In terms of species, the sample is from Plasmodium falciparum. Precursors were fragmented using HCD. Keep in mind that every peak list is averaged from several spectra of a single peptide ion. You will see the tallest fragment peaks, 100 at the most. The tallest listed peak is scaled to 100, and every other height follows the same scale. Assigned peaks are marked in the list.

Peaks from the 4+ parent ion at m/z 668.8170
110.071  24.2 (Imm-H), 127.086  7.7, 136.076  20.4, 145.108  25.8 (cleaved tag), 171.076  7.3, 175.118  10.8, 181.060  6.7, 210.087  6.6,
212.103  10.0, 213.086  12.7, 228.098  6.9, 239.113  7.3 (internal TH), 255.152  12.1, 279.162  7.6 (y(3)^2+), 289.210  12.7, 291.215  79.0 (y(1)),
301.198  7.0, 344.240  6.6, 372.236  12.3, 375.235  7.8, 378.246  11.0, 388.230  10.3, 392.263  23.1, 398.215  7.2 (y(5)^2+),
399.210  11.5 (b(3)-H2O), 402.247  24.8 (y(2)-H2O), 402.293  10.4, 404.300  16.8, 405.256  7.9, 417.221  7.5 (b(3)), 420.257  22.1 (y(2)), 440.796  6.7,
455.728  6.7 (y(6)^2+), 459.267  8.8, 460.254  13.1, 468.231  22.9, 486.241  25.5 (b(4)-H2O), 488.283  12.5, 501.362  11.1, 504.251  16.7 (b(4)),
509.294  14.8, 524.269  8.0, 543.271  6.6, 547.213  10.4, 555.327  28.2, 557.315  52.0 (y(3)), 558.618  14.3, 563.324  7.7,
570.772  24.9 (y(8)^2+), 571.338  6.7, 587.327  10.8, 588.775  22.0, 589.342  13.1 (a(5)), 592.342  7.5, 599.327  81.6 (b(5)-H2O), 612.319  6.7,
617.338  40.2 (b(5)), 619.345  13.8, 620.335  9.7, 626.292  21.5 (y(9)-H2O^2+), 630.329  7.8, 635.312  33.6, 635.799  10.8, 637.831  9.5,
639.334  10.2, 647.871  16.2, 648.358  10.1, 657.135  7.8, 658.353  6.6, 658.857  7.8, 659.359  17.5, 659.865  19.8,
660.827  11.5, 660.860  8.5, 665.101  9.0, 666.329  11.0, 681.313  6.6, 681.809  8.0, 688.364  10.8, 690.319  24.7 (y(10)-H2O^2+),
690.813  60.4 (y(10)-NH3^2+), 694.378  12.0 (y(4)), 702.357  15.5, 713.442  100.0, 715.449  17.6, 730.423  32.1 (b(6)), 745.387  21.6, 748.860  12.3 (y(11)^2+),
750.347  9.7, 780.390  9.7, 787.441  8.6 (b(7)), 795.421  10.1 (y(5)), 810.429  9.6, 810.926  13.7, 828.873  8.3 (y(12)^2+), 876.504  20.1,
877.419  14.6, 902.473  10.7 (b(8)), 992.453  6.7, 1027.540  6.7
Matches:
1) [iTRAQ4plex]-NASSLLGDNC[Carbamidomethyl]VQETEDTHHEK[iTRAQ4plex]: near certain, 99%
Theoretical neutral mass: 2671.2388 Da
Share of listed intensity explained: 42%
Backbone bonds with an ion: 15 of 20